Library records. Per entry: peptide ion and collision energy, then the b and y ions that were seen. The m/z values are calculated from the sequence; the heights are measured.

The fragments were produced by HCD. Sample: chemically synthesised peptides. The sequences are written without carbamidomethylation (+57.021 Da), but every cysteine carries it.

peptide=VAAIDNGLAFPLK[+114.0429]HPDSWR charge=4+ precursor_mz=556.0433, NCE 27
171.113 21 b2
175.119 2 y1
242.150 11 b3
330.659 3 y5^2
355.234 2 b4
399.188 1 y6^2
417.219 13 y9^3
448.230 6 y3
466.242 5 y10^3
470.261 2 b5
520.257 6 y7^2
576.799 4 y8^2
584.304 2 b6
622.980 5 y15^3
625.325 100 y9^2
641.325 14 b7
660.310 15 y5
660.674 5 y16^3
684.353 9 y17^3
698.860 37 y10^2
708.032 6 y18^3
734.378 46 y11^2
754.409 3 b8
790.920 8 y12^2
797.369 13 y6
819.431 13 y13^2
825.446 4 b9
876.452 6 y14^2
933.966 19 y15^2
990.508 2 y16^2
1039.507 2 y7
1249.644 5 y9

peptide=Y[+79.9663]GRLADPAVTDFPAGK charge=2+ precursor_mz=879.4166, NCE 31
147.113 5 y1
204.134 20 y2
275.171 5 y3
372.224 61 y4
457.160 3 b3
462.702 4 b8^2
512.237 8 b9^2
519.293 28 y5
562.760 2 b10^2
570.244 4 b4
620.274 1 b11^2
634.320 5 y6
641.281 8 b5
735.367 10 y7
756.308 100 b6
924.398 15 b8
1002.525 31 y10
1023.466 12 b9
1188.589 1 y12
1239.541 35 b11
1386.609 19 b12
1554.699 1 b14

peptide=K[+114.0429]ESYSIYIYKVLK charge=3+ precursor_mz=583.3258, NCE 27
147.113 38 y1
260.197 21 y2
325.715 10 y5^2
355.161 4 b5^2
359.265 10 y3
372.188 15 b2
382.257 16 y6^2
459.220 6 b3
463.789 63 y7^2
487.360 16 y4
493.235 6 b7^2
520.331 11 y8^2
563.847 4 y9^2
622.283 10 b4
645.379 7 y10^2
650.424 100 y5
688.895 45 y11^2
709.315 58 b5
744.890 17 b11^2
753.416 16 y12^2
763.508 92 y6
801.432 14 b12^2
822.399 80 b6
926.571 86 y7
985.463 44 b7
1039.655 5 y8
1098.547 5 b8

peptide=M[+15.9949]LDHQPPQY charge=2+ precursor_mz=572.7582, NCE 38
182.081 22 y1
261.127 6 b2
310.140 4 y2
321.139 40 b5^2
369.666 12 b6^2
376.154 7 b3
407.193 15 y3
418.192 3 b7^2
504.245 26 y4
513.213 25 b4
641.271 100 b5
738.324 12 b6
835.377 1 b7
963.435 2 b8

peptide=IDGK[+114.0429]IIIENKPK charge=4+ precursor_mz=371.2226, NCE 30
147.113 26 y1
229.118 17 b2
243.655 5 y4^2
244.166 46 y2
364.719 20 y6^2
372.261 14 y3
399.584 5 y9^3
421.261 4 y7^2
477.803 8 y8^2
486.303 42 y4
528.278 38 b4
615.346 100 y5
641.362 23 b5
728.430 81 y6
754.446 8 b6
841.514 30 y7
954.598 9 y8

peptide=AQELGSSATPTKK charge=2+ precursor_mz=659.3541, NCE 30
147.113 9 y1
200.103 77 b2
275.208 4 y2
329.146 65 b3
438.743 3 y9^2
442.230 12 b4
473.308 36 y4
495.285 4 y10^2
499.251 4 b5
559.806 23 y11^2
574.356 10 y5
586.283 1 b6
623.836 8 y12^2
645.393 8 y6
732.425 21 y7
819.457 23 y8
845.400 4 b9
876.479 100 y9
989.563 53 y10
1118.605 61 y11
1171.595 1 b12

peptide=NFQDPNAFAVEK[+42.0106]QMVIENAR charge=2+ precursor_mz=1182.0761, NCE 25
175.119 11 y1
246.156 11 y2
262.119 16 b2
360.199 22 y3
390.177 15 b3
489.242 49 y4
505.204 26 b4
602.326 57 y5
701.394 23 y6
787.337 25 b7
832.435 28 y7
929.978 100 y16^2
934.405 37 b8
960.493 30 y8
987.491 10 y17^2
1005.442 22 b9
1051.520 25 y18^2
1104.511 22 b10
1125.055 5 y19^2
1130.599 31 y9
1233.553 9 b11
1259.641 78 y10
1358.710 52 y11
1403.659 4 b12
1429.747 67 y12
1531.718 4 b13
1576.815 43 y13
1647.852 13 y14
1761.827 5 b15
1858.948 27 y16
1973.975 5 y17

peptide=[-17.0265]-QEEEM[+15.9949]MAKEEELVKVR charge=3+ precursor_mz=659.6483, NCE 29
175.119 27 y1
241.082 59 b2
251.179 19 y4^2
274.187 25 y2
307.721 34 y5^2
370.124 39 b3
372.242 32 y6^2
402.282 85 y3
436.764 15 y7^2
488.691 4 b8^2
499.167 33 b4
501.285 10 y8^2
501.351 100 y4
565.332 60 y9^2
600.851 84 y10^2
614.435 65 y5
617.734 5 b10^2
646.203 58 b5
666.371 97 y11^2
739.889 56 y12^2
743.477 45 y6
777.243 12 b6
804.410 35 y13^2
868.932 14 y14^2
872.520 25 y7
1001.563 25 y8
1105.418 17 b9
1234.460 11 b10
1363.503 16 b11